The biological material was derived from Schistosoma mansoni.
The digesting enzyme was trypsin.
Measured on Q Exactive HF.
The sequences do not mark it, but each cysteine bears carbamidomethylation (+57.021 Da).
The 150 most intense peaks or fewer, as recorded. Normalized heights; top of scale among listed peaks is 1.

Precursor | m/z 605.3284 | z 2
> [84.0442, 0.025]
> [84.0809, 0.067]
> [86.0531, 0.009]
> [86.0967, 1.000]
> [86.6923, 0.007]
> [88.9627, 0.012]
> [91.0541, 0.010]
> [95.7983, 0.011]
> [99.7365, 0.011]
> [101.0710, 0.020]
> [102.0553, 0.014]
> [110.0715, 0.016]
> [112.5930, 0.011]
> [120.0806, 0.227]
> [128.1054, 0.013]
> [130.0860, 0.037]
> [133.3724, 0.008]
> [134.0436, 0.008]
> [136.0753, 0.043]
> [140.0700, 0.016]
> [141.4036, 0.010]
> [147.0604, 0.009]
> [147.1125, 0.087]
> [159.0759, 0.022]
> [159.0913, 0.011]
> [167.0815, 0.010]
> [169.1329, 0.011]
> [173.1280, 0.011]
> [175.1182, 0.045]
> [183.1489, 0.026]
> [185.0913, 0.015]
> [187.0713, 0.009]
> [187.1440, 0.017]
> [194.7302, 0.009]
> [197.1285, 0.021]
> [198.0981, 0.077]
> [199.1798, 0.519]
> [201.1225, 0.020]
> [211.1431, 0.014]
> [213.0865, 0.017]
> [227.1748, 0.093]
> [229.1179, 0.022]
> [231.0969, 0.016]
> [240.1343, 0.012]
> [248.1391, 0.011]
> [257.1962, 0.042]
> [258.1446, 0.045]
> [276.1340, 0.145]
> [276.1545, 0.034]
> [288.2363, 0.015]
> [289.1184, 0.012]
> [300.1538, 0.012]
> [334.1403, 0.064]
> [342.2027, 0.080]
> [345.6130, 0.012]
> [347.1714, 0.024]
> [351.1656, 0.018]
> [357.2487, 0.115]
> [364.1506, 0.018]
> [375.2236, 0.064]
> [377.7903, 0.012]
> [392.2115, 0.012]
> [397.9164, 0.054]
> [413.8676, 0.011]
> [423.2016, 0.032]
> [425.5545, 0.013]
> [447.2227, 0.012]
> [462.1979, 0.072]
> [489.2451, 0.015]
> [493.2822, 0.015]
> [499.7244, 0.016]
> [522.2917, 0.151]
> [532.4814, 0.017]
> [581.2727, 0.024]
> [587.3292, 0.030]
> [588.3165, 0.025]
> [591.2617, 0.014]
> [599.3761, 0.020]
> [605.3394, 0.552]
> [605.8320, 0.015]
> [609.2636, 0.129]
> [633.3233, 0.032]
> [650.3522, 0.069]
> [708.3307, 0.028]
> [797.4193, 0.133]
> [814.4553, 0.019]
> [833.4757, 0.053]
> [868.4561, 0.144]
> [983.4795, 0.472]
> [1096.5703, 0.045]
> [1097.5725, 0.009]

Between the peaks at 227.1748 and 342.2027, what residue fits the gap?
Observed 115.0279, residue mass 115.0269, matched to aspartate (D).

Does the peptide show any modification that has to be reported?
Modifications to report: none.

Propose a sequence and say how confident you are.
- LLDAFQFVEK (99%)

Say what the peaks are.
147.1125 is y1, 276.1545 is y2, 375.2236 is y3, 522.2917 is y4, 650.3522 is y5, 797.4193 is y6, 868.4561 is y7, 983.4795 is y8, 1096.5703 is y9, 227.1748 is b2, 342.2027 is b3, 130.0860 is y1-NH3, 258.1446 is y2-H2O, 633.3233 is y5-NH3, 199.1798 is a2, 159.0759 is int DA-CO, 187.0713 is int DA, 201.1225 is int LD-CO, 229.1179 is int LD, 248.1391 is int FQ-CO, 276.1340 is int FQ, 300.1538 is int LDA, 334.1403 is int DAF, 347.1714 is int AFQ, 423.2016 is int FQF, 447.2227 is int LDAF, 462.1979 is int DAFQ, 84.0442 is imm. E-H2O, 84.0809 is imm. K-NH3, 86.0967 is imm. L/I, 101.0710 is imm. Q, 102.0553 is imm. E, 120.0806 is imm. F, 1097.5725 is y9 13C

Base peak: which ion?
You are looking at imm. L/I at m/z 86.0967, which corresponds to the immonium ion of leucine or isoleucine.